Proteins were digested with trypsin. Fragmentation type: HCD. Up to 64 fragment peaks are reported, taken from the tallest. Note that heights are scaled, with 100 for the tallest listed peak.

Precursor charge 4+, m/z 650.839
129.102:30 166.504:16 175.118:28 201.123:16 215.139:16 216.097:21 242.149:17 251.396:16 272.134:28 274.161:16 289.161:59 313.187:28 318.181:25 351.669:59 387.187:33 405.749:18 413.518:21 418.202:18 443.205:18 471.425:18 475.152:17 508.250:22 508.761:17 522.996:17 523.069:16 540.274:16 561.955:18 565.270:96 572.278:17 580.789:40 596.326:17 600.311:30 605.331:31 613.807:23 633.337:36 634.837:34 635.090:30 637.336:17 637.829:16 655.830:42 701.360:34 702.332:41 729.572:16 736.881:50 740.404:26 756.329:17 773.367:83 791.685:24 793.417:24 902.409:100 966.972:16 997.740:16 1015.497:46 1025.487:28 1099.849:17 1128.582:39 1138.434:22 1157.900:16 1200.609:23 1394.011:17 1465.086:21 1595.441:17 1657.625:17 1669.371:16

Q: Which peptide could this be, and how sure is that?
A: KRM[+15.9949]EKDLNELQALIEAHFENR
Assignment confidence: 99%

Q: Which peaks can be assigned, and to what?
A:
175.12  y1
242.15  internal-LQ
272.13  y2-NH3
289.16  y2
313.19  internal-LQA
351.67  y5²⁺
387.19  y6²⁺
418.20  y3
508.25  y8²⁺
561.96  y14³⁺
565.27  y4
572.28  b9-NH3²⁺
580.79  b9²⁺
600.31  y10²⁺
634.84  prec-CH4SO⁴⁺
635.09  prec-CH4SO⁴⁺ iso1
637.34  b10²⁺
655.83  y11-NH3²⁺
701.36  b11²⁺
702.33  y5
736.88  b12²⁺
740.40  b6-CH4SO
773.37  y6
793.42  b13²⁺
902.41  y7
1015.50  y8
1128.58  y9

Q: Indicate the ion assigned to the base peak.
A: You are looking at y7 at m/z 902.409, which corresponds to the last 7 residues (EAHFENR), charge 1+.

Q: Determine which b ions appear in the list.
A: b9, b10, b11, b12 and b13.